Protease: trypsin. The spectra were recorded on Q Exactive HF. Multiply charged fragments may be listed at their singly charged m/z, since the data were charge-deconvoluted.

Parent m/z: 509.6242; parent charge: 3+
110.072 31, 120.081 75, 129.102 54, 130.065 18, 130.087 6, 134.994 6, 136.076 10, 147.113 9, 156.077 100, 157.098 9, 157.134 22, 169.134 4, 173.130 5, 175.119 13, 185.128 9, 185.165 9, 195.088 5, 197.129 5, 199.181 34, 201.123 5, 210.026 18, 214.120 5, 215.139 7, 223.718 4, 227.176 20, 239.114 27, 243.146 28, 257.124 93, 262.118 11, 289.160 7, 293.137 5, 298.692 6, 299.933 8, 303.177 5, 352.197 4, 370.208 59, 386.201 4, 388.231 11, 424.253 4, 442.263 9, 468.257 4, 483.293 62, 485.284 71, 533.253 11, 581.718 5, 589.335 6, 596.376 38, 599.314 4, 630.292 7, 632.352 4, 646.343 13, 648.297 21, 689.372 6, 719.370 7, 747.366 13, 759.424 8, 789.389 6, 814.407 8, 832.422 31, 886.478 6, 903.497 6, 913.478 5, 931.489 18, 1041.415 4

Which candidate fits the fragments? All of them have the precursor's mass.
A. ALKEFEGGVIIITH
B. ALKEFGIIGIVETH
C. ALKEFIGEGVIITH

Choose A, ALKEFEGGVIIITH. Totals of matched b and y ions: 11 for A, 6 for B and 7 for C.

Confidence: secure
Peak labels: 110.072 [immonium H]; 120.081 [immonium F]; 129.102 [internal GV-CO]; 156.077 [y1]; 157.098 [internal GV]; 157.134 [a2]; 185.128 [b2]; 197.129 [internal IT-H2O]; 199.181 [internal II-CO]; 214.120 [internal GGV]; 215.139 [internal IT]; 227.176 [internal II]; 239.114 [y2-H2O]; 257.124 [y2]; 298.692 [y5(2+)]; 352.197 [y3-H2O]; 370.208 [y3]; 424.253 [b4-H2O]; 442.263 [b4]; 483.293 [y4]; 589.335 [b5]; 596.376 [y5]; 814.407 [b8-H2O]; 832.422 [b8]; 903.497 [a9]; 913.478 [b9-H2O]; 931.489 [b9]